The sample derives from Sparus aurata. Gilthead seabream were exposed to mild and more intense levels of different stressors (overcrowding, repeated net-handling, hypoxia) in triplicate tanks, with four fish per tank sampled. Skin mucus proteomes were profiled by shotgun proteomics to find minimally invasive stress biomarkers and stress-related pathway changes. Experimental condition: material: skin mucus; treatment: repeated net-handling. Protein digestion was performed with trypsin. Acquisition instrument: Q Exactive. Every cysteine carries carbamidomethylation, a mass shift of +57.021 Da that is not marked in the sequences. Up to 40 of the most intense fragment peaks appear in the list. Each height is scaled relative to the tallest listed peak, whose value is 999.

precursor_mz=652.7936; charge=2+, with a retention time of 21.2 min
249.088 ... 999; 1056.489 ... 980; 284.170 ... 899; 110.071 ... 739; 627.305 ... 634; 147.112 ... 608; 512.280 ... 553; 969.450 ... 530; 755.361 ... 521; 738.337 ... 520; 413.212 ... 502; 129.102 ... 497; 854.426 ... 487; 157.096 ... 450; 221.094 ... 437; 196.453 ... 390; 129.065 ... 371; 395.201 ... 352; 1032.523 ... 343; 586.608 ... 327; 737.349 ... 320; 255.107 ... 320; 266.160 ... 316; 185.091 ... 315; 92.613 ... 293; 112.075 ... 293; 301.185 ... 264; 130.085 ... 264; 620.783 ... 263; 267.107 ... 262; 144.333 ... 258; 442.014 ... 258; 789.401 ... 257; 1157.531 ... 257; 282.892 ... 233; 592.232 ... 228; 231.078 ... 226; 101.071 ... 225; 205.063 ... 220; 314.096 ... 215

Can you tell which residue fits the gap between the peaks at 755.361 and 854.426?
It works out to 99.065, which fits valine (V) (residue mass 99.068).

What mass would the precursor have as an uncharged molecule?
A neutral mass of 1303.573 Da follows from (m/z − 1.00728) × 2.

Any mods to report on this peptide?
Yep: oxidation on M1.

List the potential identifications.
M[+15.9949]TSDVQDVEHK - 99%

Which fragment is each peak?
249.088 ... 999 [b2]; 1056.489 ... 980 [y9]; 284.170 ... 899 [y2]; 110.071 ... 739 [immonium H]; 627.305 ... 634 [y5]; 147.112 ... 608 [y1]; 512.280 ... 553 [y4]; 969.450 ... 530 [y8]; 755.361 ... 521 [y6]; 738.337 ... 520 [y6-17]; 413.212 ... 502 [y3]; 129.102 ... 497 [y1-18]; 854.426 ... 487 [y7]; 157.096 ... 450 [?]; 221.094 ... 437 [a2]; 196.453 ... 390 [?]; 129.065 ... 371 [?]; 395.201 ... 352 [y3-18]; 1032.523 ... 343 [?]; 586.608 ... 327 [?]; 737.349 ... 320 [y6-18]; 255.107 ... 320 [?]; 266.160 ... 316 [y2-18]; 185.091 ... 315 [b2-64]; 92.613 ... 293 [?]; 112.075 ... 293 [?]; 301.185 ... 264 [?]; 130.085 ... 264 [y1-17]; 620.783 ... 263 [?]; 267.107 ... 262 [int(EH)]; 144.333 ... 258 [?]; 442.014 ... 258 [?]; 789.401 ... 257 [?]; 1157.531 ... 257 [y10]; 282.892 ... 233 [?]; 592.232 ... 228 [?]; 231.078 ... 226 [b2-18]; 101.071 ... 225 [immonium Q]; 205.063 ... 220 [?]; 314.096 ... 215 [?]

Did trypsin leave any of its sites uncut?
Zero missed sites.